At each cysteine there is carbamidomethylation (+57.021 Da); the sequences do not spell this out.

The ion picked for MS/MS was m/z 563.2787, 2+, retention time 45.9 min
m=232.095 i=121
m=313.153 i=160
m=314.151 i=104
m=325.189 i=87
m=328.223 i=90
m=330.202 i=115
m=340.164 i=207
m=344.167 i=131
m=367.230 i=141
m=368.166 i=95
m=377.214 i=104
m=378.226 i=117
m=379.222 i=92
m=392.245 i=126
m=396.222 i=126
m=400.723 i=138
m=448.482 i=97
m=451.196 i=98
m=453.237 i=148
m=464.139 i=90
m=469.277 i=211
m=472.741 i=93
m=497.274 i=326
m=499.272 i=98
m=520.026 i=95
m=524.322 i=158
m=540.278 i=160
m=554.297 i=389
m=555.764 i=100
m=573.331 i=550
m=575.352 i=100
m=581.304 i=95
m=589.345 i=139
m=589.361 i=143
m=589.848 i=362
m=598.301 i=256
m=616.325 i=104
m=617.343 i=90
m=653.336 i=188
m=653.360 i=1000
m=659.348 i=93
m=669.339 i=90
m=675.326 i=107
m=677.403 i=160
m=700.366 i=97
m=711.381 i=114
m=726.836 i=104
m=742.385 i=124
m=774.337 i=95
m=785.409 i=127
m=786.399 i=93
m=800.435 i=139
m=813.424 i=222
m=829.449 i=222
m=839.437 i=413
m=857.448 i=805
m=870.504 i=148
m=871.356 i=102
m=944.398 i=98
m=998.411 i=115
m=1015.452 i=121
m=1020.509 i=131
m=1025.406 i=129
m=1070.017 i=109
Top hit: TPNALGVFGYS, confident, 99%
Modified residues: none; Formula: C52H76N12O16; Calculated mass: 1124.5502 Da; Precursor mass error: -6.5 ppm; Explained intensity: 36%; Cleavages seen: 8 of 10; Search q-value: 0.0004; Precursor neutral mass: 1124.543 Da; Cleavage: one end was not made by the enzyme; Order not shown by the fragments: T1-N3
Fragment assignments: 313.153 [b3], 368.166 [int(FGY)], 469.277 [a5], 497.274 [b5], 554.297 [b6], 653.360 [b7], 742.385 [y7], 800.435 [b8], 813.424 [y8], 839.437 [b9-H2O], 857.448 [b9], 1020.509 [b10]

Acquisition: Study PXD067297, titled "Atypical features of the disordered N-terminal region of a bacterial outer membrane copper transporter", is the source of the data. Species of origin: Caulobacter vibrioides NA1000. Sample conditions: strain: NA1000; medium: PYE. Protease: trypsin. Mass spectrometer used: timsTOF Pro.